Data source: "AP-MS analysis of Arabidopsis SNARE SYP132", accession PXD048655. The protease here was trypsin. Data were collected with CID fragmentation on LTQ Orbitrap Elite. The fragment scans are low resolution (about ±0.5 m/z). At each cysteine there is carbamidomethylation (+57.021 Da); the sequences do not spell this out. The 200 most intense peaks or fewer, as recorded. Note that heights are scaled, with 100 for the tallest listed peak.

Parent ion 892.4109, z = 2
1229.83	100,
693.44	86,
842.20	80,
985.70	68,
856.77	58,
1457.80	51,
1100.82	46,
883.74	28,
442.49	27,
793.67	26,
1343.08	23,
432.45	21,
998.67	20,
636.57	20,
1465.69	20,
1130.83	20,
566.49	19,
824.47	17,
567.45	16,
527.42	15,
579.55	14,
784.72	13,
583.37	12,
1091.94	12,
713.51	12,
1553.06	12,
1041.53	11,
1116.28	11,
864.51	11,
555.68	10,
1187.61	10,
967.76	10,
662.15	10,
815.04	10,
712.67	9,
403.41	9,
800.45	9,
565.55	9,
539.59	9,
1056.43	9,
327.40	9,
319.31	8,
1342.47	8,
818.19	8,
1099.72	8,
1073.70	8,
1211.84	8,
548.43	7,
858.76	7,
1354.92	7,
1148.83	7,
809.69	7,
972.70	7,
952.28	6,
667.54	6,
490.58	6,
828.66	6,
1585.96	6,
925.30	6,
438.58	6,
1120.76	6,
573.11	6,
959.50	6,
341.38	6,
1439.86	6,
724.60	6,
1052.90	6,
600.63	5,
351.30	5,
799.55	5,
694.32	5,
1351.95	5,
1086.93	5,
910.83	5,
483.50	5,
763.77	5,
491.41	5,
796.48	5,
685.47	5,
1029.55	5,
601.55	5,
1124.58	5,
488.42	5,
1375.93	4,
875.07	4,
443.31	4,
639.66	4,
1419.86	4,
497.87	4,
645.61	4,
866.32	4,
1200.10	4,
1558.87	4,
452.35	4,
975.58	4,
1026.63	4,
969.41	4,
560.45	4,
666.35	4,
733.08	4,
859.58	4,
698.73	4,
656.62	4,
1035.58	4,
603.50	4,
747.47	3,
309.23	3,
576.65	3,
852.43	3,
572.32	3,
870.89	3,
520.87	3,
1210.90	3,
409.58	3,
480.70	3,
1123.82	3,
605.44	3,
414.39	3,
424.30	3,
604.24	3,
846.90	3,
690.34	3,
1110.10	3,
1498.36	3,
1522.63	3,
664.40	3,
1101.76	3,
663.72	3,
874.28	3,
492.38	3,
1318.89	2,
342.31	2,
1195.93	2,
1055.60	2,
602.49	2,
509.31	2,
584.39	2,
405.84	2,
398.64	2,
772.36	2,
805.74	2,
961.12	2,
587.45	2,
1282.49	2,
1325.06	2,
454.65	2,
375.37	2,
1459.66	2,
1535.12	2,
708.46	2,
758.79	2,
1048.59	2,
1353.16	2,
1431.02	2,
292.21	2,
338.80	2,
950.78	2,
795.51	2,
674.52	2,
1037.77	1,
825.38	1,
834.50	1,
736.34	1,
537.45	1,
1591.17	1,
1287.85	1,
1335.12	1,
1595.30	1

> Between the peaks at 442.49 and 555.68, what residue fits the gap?
The residue mass of leucine or isoleucine (L/I) is 113.08, which matches the gap of 113.19.

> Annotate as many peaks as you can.
319.31 is y3, 432.45 is y4, 579.55 is y5, 636.57 is y6, 693.44 is y7, 856.77 is y8, 985.70 is y9, 1100.82 is y10, 1229.83 is y11, 1343.08 is y12, 1457.80 is y13, 1585.96 is y14, 793.67 is y14 2+, 842.20 is y15 2+, 327.40 is b3, 442.49 is b4, 555.68 is b5, 799.55 is b7, 1148.83 is b10, 1465.69 is b13, 1553.06 is b14, 967.76 is y9-H2O, 1211.84 is y11-H2O, 1439.86 is y13-H2O, 784.72 is y14-H2O 2+, 424.30 is b4-H2O, 667.54 is b6-NH3, 1073.70 is b9-H2O, 1187.61 is b11-H2O, 527.42 is a5, 656.62 is a6, 883.74 is parent-H2O 2+, 443.31 is b4 iso1, 694.32 is y7 iso1, 1101.76 is y10 iso1

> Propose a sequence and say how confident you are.
1) TPQDLEDEYGGFLSGR 0.99